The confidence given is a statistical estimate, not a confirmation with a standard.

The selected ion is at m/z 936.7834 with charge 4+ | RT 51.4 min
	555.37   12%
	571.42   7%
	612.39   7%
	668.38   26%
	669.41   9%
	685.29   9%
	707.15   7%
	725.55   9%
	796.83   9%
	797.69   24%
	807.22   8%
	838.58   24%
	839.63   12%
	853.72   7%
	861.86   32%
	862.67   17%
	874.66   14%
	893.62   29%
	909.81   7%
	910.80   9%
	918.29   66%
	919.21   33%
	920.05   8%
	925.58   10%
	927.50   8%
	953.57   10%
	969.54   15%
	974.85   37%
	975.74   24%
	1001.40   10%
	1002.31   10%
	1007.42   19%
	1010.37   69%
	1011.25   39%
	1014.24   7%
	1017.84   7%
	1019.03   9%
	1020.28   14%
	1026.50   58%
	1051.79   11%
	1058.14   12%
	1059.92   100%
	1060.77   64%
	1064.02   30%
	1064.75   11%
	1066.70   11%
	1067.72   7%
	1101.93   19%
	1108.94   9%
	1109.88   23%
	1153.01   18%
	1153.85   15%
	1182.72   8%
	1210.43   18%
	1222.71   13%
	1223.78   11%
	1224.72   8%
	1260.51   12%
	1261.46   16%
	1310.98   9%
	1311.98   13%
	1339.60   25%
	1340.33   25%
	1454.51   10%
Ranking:
1. AKEIILGIDLGTTNSVVAIIEN(deam)QKPVVLENPNGKR (0.45)
2. AKEIILGIDLGTTNSVVAIIENQ(deam)KPVVLENPNGKR (0.40)
The peaks do not settle the modification site.
Peaks accounted for (top candidate): 555.37: b5; 571.42: y5; 668.38: b6; 669.41: b6 isotope; 685.29: y6; 707.15: y19+++; 725.55: b7; 797.69: y14++; 807.22: y22+++; 838.58: b8; 839.63: b8 isotope; 861.86: y15++; 874.66: y24+++; 893.62: y25+++; 927.50: y8; 953.57: b9; 974.85: y17++; 1007.42: y28+++; 1010.37: y18++; 1026.50: y9; 1059.92: y19++; 1064.02: y30+++; 1066.70: b10; 1067.72: b10 isotope; 1109.88: y20++; 1153.01: y21++; 1210.43: y22++; 1222.71: y11; 1223.78: y11 isotope; 1260.51: y23++; 1339.60: y25++

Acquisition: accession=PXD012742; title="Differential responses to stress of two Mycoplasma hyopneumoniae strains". The study covers Mesomycoplasma hyopneumoniae J and Mesomycoplasma hyopneumoniae 7448. Sample details: strain: 7448; treatment: control (no stress). The proteins underwent trypsin digestion. Spectra were recorded on LTQ Orbitrap Elite using CID fragmentation. Fragment tolerance: 0.5 m/z.